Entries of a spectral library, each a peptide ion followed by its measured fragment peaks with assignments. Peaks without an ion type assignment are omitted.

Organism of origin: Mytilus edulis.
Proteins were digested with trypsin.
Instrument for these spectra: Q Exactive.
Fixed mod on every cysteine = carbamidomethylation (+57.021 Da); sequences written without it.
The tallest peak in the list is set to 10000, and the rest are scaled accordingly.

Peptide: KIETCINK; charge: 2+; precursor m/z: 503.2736
74.060 <591> "immonium T"
84.045 <725> "immonium E-18"
84.081 <10000> "immonium K-17"
86.097 <2478> "immonium L/I"
101.107 <234> "a(1)"
102.055 <301> "immonium E"
129.102 <8838> "y(1)-18"
130.085 <1316> "y(1)-17"
147.112 <1780> "y(1)"
225.158 <331> "b(2)-17"
242.187 <220> "b(2)"
261.155 <887> "y(2)"
354.201 <175> "b(3)-17"
373.118 <291> "int ETC-18"
374.238 <227> "y(3)"
391.128 <311> "int ETC"
494.759 <242> "precursor-17^2"
635.329 <312> "y(5)"
764.364 <1364> "y(6)"
877.445 <1334> "y(7)"
Match confidence: 99%

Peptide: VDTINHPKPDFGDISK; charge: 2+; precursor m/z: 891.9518
129.101 <2960> "y(1)-18"
147.112 <898> "y(1)"
215.102 <512> "b(2)"
226.154 <993> "int PK"
234.143 <3072> "y(2)"
316.148 <2457> "b(3)"
320.123 <535> "int DFG"
347.226 <1192> "y(3)"
652.338 <4337> "a(6)"
662.322 <883> "b(6)-18"
666.338 <3560> "y(6)"
680.329 <4495> "b(6)"
718.839 <3645> "b(13)^2"
775.377 <1120> "b(14)^2"
784.900 <2683> "y(14)^2"
878.418 <5843> "y(8)"
883.440 <1037> "precursor-17^2"
905.484 <900> "b(8)"
1006.505 <994> "y(9)"
1103.570 <10000> "y(10)"
1117.556 <2639> "b(10)"
1240.619 <805> "y(11)"
1436.669 <2979> "b(13)"
Match confidence: 99%

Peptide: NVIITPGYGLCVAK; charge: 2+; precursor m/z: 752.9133
129.102 <1847> "y(1)-18"
130.086 <709> "y(1)-17"
136.075 <4067> "immonium Y"
147.112 <1401> "y(1)"
171.112 <593> "int GL"
181.096 <774> "int TP-18"
186.123 <9077> "a(2)"
199.107 <580> "int TP"
199.180 <957> "int II-28"
214.118 <9424> "b(2)"
215.138 <832> "int IT"
227.175 <1115> "int II"
327.202 <5146> "b(3)"
375.163 <736> "int PGYG"
440.284 <580> "b(4)"
477.249 <1428> "y(4)"
482.747 <1108> "y(9)^2"
488.247 <1125> "int PGYGL"
647.351 <1055> "y(6)"
810.414 <802> "y(7)"
867.435 <1655> "y(8)"
964.489 <10000> "y(9)"
1065.536 <3853> "y(10)"
1178.618 <2178> "y(11)"
1291.711 <1202> "y(12)"
Match confidence: 99%